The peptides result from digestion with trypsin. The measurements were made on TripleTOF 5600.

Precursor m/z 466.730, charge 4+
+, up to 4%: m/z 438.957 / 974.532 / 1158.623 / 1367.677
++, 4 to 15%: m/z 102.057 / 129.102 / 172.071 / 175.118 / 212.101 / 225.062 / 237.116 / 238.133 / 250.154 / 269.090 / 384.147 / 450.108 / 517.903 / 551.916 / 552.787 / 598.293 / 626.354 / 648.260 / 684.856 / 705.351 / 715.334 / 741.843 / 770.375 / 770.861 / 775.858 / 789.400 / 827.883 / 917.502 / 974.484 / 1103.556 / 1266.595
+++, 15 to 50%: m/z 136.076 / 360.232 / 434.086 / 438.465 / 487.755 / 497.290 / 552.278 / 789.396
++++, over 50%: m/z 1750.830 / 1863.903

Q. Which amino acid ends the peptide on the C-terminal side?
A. R = arginine.

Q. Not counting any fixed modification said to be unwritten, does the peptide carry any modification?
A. The answer is no.

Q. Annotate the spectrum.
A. 175.118 = y1, 360.232 = y3, 497.290 = y4, 789.400 = y6, 917.502 = y7, 974.532 = y8, 487.755 = y8^2+, 1103.556 = y9, 552.278 = y9^2+, 1367.677 = y11, 741.843 = y12^2+, 770.375 = y13^2+, 551.916 = y14^3+, 1750.830 = y15, 598.293 = b6, 1863.903 = parent, 172.071 = internal NG, 212.101 = internal PN, 648.260 = internal PNGDTY, 136.076 = Y immonium

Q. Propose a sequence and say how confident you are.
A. LPNGDTYEGKYEHGKR
Conf.: near certain
Competing matches: none

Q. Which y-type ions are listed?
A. y1, y3, y4, y6, y7, y8, y9, y11, y12, y13, y14 and y15.

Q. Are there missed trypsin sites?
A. missed=2; after K10 and K15.